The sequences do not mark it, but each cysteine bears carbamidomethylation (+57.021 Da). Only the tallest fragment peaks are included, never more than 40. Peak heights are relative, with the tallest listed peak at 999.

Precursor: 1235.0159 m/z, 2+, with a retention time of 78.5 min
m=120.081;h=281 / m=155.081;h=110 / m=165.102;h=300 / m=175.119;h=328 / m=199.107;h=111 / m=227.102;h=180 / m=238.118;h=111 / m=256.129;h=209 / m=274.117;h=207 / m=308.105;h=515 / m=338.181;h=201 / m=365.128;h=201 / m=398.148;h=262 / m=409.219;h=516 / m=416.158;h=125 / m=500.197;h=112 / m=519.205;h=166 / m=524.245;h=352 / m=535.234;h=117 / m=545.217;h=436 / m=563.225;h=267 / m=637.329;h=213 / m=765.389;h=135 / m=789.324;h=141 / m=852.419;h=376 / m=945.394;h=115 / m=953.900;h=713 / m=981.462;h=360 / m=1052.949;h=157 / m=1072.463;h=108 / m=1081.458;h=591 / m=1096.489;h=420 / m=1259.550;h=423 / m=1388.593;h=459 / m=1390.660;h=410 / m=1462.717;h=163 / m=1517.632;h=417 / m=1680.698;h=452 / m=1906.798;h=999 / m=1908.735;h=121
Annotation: 175.119 -> y_1 +R, 338.181 -> y_2 +Y, 409.219 -> y_3 +A, 524.245 -> y_4 +D, 637.329 -> y_5 +L, 765.389 -> y_6 +Q, 852.419 -> y_7 +S, 981.462 -> y_8 +E, 1096.489 -> y_9 +D, 1259.550 -> y_10 +Y, 1388.593 -> y_11 +E, 1517.632 -> y_12 +E, 1680.698 -> y_13 +Y, 1906.798 -> y_15 +PE, 953.900 -> y_15++, 1052.949 -> y_17++ +PT, 1081.458 -> y_18++ +G, 308.105 -> b_2 +FC, 365.128 -> b_3 +G, 563.225 -> b_5 +PT, 789.324 -> b_7 +PE, 945.394 -> y_15-NH3++, 1072.463 -> y_18-H2O++, 545.217 -> b_5-H2O, 535.234 -> a_5, 155.081 -> int GP, 199.107 -> int PT, 227.102 -> int PE, 238.118 -> int GPT-H2O, 256.129 -> int GPT, 416.158 -> int CGPT, 519.205 -> int PEYE, 120.081 -> imm(F)
Matches:
#1 FCGPTPEYEEYDESQLDAYR | 0.99
Mods: only the fixed ones
Molecular formula: C108H149N25O40S
Monoisotopic mass: 2468.0114 Da
Precursor mass error: +2.4 ppm
Share of listed intensity explained: 87%
Observed mass: 2468.017 Da
Residues the ladder does not order: F1-C2, P4-T5, P6-E7

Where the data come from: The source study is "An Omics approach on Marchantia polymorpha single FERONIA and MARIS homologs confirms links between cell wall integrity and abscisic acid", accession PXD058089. The sample originates from Marchantia polymorpha. Conditions of this sample: run type: fraction series; material: thallus with rhizoids; pooled conditions: Tak-1, Tak-2, Mpfer-1, Mpmri-1; extract: strong cation exchange fractionation; fraction: SCX fraction 5. Protease: trypsin. Instrument: Q Exactive Plus (fragmentation by HCD).